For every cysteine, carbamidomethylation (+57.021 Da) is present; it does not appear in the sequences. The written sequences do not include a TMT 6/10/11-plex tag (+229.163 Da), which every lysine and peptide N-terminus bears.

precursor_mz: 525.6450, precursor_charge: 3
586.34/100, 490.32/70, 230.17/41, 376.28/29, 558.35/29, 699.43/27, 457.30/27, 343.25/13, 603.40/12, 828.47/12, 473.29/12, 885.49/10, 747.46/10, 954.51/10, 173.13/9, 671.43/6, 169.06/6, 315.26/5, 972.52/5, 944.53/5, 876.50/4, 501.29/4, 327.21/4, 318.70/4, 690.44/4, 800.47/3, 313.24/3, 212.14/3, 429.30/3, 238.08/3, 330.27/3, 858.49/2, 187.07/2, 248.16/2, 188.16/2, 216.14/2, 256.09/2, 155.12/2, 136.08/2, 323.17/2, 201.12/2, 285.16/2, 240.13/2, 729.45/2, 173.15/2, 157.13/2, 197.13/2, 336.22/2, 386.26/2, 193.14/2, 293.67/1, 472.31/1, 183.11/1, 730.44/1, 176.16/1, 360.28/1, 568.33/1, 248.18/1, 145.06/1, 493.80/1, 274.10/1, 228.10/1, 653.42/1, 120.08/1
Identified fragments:
376.28,y1
490.32,y2
603.40,y3
690.44,y4
747.46,y5
876.50,y6
343.25,b1
457.30,b2
586.34,b3
699.43,b4
828.47,b5
885.49,b6
972.52,b7
472.31,y2-18
473.29,y2-17
729.45,y5-18
730.44,y5-17
858.49,y6-18
568.33,b3-18
954.51,b7-18
315.26,a1
429.30,a2
558.35,a3
671.43,a4
800.47,a5
944.53,a7
145.06,internal-GS
169.06,internal-EG-18
173.13,internal-SL-28
183.11,internal-SL-18
187.07,internal-EG
201.12,internal-SL
256.09,internal-EGS-18
274.10,internal-EGS
230.17,tag ion
Top hit: LNEIEGSLNK (confidence 99%)
Modifications: only the fixed ones; Monoisotopic mass: 1573.9081 Da; Precursor error: +3.2 ppm; Intensity explained: 89%; Bonds covered: 9 of 9; Protein: Laminin subunit gamma-1 (Lamc1, P02468)

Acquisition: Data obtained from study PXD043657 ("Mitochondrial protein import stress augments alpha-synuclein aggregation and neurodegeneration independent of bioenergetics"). Species sampled: Mus musculus. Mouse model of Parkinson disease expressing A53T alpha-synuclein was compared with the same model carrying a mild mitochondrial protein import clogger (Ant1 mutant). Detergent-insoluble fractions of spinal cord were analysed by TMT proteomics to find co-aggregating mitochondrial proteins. Sample conditions: material: spinal cord, Triton X-100 insoluble fraction; extract: 0.5% Triton X-100 insoluble fraction. Digested with trypsin. Analysis was carried out on Orbitrap Fusion Lumos.